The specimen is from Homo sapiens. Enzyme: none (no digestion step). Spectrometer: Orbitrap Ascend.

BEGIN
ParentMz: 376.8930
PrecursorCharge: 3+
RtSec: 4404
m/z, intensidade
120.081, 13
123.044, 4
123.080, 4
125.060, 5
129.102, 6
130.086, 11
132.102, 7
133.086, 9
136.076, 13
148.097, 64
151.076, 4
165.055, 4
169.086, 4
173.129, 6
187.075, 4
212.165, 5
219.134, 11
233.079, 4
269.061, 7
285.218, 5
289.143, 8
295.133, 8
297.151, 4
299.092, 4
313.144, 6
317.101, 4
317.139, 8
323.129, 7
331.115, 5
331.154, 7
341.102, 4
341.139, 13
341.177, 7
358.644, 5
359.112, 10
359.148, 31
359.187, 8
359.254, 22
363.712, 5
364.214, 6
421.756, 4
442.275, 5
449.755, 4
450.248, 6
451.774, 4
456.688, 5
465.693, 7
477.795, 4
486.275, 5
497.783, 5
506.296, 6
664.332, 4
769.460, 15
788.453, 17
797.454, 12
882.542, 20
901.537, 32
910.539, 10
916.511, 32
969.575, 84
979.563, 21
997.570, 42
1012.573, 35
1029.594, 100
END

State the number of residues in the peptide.
9 amino acid residues.

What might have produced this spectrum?
VQWRRALSL [firm]

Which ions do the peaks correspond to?
132.10 [y1], 219.13 [y2], 363.71 [b5^2], 506.30 [y8-H2O^2], 769.46 [a6], 797.45 [b6], 882.54 [a7], 901.54 [y7], 910.54 [b7], 969.58 [a8], 979.56 [b8-H2O], 997.57 [b8], 1012.57 [y8-NH3], 1029.59 [y8]

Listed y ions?
y1, y2, y7 and y8.

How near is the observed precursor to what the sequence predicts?
The deviation from the calculated m/z of 376.8927 is +0.7 ppm.

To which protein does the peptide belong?
E3 ubiquitin-protein ligase TRIM56 (TRIM56, Q9BRZ2), residues 579 to 587.

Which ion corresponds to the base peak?
Assignment for m/z 1029.594: y8, i.e. the last 8 residues (QWRRALSL), charge 1+.